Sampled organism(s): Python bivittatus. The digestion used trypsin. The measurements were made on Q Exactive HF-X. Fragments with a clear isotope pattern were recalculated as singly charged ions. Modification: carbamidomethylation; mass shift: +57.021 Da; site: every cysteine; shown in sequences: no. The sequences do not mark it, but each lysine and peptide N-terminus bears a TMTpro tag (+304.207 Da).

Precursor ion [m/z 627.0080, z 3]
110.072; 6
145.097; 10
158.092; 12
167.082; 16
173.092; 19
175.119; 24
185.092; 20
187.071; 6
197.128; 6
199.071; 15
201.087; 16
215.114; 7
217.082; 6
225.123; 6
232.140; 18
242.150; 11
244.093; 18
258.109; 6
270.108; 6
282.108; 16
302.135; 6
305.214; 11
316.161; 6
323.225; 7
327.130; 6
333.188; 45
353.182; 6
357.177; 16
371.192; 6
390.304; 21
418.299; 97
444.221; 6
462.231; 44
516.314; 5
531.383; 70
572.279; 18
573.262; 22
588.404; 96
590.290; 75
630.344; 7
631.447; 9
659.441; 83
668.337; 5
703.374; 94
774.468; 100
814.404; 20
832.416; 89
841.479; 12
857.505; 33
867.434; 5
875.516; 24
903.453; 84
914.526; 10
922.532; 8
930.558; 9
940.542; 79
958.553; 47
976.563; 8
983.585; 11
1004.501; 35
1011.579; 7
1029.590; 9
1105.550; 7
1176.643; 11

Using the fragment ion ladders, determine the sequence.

At charge 3+, a precursor m/z of 627.0080 gives a neutral mass of 1878.002 Da.

From the C-terminus, the y series, with water plus one proton (19.018) as its origin:
y1 175.119: +156.101 = R
y2 232.140: +57.021 = G
y3 333.188: +101.048 = T
y4 462.231: +129.043 = E
y5 590.290: +128.059 = Q
y6 703.374: +113.084 = L/I
y7 832.416: +129.042 = E
y8 903.453: +71.037 = A
y9 1004.501: +101.048 = T
y10 1105.550: +101.049 = T
The last y ion falls 773.46 short of MH+, which corresponds to a gap of unknown composition

The b ladder begins at 1.007 (a proton) and is read from the N-terminus:
b1 418.299: +417.292 = L/I with the terminal +304.21
b2 531.383: +113.084 = L/I
b3 588.404: +57.021 = G
b4 659.441: +71.037 = A
b5 774.468: +115.027 = D
b6 875.516: +101.048 = T
b7 976.563: +101.047 = T
b9 1176.643: +200.080 = maybe A + E; order not shown

We match the spectrum to ILGADTTAELQETGR, calculated mass 1878.002 Da. Note that the steps do not separate L from I.

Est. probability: 99%
Assignments:
y1	175.119
y2	232.140
y3	333.188
y4	462.231
y5	590.290
y6	703.374
y7	832.416
y8	903.453
y9	1004.501
y10	1105.550
b1	418.299
b2	531.383
b3	588.404
b4	659.441
b5	774.468
b6	875.516
b7	976.563
b9	1176.643
y1-NH3	158.092
y2-NH3	215.114
y3-NH3	316.161
y4-H2O	444.221
y5-H2O	572.279
y5-NH3	573.262
y7-H2O	814.404
b6-H2O	857.505
b7-H2O	958.553
b8-H2O	1029.590
a1	390.304
a4	631.447
int(TA-CO)	145.097
int(TA)	173.092
int(AD)	187.071
int(DT-H2O)	199.071
int(AE)	201.087
int(DT)	217.082
int(LQ)	242.150
int(GAD)	244.093
int(QE)	258.109
int(TAE)	302.135
int(ELQ-H2O)	353.182
int(LGAD)	357.177
int(ELQ)	371.192
cleaved tag	305.214